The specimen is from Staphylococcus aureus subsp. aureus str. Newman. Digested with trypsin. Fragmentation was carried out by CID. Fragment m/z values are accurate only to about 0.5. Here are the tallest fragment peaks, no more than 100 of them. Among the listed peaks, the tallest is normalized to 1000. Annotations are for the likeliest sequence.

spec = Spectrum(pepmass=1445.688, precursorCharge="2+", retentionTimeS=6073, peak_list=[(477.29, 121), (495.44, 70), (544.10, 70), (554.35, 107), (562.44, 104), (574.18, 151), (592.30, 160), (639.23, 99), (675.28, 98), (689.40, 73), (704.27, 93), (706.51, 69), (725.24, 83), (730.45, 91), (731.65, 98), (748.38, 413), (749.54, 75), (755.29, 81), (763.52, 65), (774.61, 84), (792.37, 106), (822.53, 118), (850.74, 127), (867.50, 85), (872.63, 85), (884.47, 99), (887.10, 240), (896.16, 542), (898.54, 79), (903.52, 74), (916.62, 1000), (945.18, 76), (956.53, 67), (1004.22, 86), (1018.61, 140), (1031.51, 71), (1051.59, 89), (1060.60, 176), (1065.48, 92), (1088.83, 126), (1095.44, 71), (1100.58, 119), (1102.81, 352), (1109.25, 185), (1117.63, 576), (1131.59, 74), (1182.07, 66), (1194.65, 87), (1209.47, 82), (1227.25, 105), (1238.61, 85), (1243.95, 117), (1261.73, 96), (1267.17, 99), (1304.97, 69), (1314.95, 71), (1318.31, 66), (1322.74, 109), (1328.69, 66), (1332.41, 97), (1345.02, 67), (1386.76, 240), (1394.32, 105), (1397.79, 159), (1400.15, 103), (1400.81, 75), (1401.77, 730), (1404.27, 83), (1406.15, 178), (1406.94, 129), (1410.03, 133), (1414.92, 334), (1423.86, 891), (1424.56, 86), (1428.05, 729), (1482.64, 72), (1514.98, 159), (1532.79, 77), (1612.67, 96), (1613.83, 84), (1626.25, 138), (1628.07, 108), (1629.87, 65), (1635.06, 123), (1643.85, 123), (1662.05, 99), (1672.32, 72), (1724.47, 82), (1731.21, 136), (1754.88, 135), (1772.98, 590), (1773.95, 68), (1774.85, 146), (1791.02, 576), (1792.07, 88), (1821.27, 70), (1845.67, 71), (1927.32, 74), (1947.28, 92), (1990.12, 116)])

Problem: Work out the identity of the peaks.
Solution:
1117.63 → y20++
1791.02 → y16
896.16 → y16++
748.38 → y6
1060.60 → y19++
592.30 → y5
574.18 → y5-H2O
1643.85 → y15-H2O
477.29 → y4
1100.58 → b10
1662.05 → y15
639.23 → b6-H2O
884.47 → b8
1267.17 → y23++
731.65 → y13++
1261.73 → y11
1612.67 → b15-NH3
730.45 → y6-H2O
1792.07 → y16 iso1
1004.22 → y18++
1238.61 → y22++
867.50 → b8-NH3
1613.83 → b15-NH3 iso1
1532.79 → y14
749.54 → y6 iso1
1131.59 → y10-NH3
1482.64 → b14-H2O
1182.07 → y21++
1629.87 → b15

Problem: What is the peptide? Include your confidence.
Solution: {"TQQGIENLTDEEAAEIIATDRDSSQR": 0.99}

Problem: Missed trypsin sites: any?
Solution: 1 missed: after R21.

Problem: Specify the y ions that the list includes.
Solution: y4, y5, y6, y11, y13, y14, y15, y16, y18, y19, y20, y21, y22 and y23.